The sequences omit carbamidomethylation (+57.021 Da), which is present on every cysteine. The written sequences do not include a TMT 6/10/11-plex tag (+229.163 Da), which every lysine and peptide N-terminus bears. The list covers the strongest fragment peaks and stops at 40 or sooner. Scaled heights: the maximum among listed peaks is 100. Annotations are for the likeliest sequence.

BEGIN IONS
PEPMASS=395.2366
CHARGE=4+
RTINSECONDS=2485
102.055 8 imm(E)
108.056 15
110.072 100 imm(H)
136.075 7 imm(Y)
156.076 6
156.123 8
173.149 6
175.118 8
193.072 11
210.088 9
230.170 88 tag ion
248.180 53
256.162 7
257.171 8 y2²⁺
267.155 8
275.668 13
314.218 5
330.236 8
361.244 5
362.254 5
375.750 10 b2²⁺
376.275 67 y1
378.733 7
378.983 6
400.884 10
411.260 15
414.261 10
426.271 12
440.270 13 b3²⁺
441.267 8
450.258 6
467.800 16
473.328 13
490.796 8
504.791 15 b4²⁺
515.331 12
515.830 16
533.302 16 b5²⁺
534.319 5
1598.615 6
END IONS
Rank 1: YKEEGHK
Posterior probability: 98%
Also possible: none close
Modifications: only the fixed ones
Molecular formula: C63[13C]12H119N14[15N]3O19
Monoisotopic mass: 1576.9182 Da
Mass error: -0.6 ppm
Cleavages seen: 5 of 6
Neutral mass: 1576.917 Da
Order taken from the database: Y1-K2

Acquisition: Species: Canis lupus familiaris. The sample: material: cerebrospinal fluid; multiplexed groups: intervertebral disc herniation and healthy control, with pooled internal standard. The proteins were cleaved with trypsin. Instrument for these spectra: Q Exactive Plus.